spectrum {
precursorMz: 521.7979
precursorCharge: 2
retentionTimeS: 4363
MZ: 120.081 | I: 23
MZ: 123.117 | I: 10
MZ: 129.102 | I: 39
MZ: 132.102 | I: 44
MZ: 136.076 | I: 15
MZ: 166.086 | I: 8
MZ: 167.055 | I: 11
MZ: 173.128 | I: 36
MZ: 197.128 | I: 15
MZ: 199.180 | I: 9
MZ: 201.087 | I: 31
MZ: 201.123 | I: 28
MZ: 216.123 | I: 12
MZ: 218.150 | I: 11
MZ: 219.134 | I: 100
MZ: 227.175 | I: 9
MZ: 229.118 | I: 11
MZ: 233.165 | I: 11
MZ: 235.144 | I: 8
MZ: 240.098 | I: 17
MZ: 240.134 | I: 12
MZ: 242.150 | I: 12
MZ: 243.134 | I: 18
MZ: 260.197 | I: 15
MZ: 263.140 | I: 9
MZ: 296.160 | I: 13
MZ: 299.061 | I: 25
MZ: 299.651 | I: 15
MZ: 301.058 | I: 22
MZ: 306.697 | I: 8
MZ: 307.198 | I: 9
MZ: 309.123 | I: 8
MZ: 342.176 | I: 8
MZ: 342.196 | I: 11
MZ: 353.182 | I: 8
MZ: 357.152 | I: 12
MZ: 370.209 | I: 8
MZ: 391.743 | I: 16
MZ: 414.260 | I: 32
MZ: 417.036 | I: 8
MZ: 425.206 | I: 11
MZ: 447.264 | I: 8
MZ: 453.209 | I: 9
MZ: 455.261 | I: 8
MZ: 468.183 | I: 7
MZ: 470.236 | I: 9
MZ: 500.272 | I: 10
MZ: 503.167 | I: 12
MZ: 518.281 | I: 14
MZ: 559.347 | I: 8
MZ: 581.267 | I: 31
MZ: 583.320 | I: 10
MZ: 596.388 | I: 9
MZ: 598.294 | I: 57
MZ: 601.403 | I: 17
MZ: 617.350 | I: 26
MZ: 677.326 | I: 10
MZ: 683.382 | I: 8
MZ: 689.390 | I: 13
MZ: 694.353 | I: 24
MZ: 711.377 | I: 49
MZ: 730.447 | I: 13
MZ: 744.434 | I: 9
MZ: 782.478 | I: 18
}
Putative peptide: IQQNNILSI 0.99
Formula: C45H79N13O15 | Error: -0.6 ppm | Intensity explained: 37% | Bonds covered: 7 of 8 | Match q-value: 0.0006
Marked peaks:
m/z 132.102: y1+
m/z 219.134: y2+
m/z 559.347: y5+
m/z 242.150: b2+
m/z 370.209: b3+
m/z 598.294: b5+
m/z 711.377: b6+
m/z 201.123: y2-H2O+
m/z 353.182: b3-NH3+
m/z 581.267: b5-NH3+
m/z 694.353: b6-NH3+
m/z 683.382: a6+
m/z 342.176: int(NNI)
m/z 357.152: int(QNN)
m/z 455.261: int(NNIL)
m/z 470.236: int(QNNI)

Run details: Sampled organism(s): Homo sapiens. Sample details: extract: HLA-I bound peptides (immunoprecipitation). The samples were not digested with a protease. Precursors were fragmented using HCD; instrument: Orbitrap Fusion Lumos.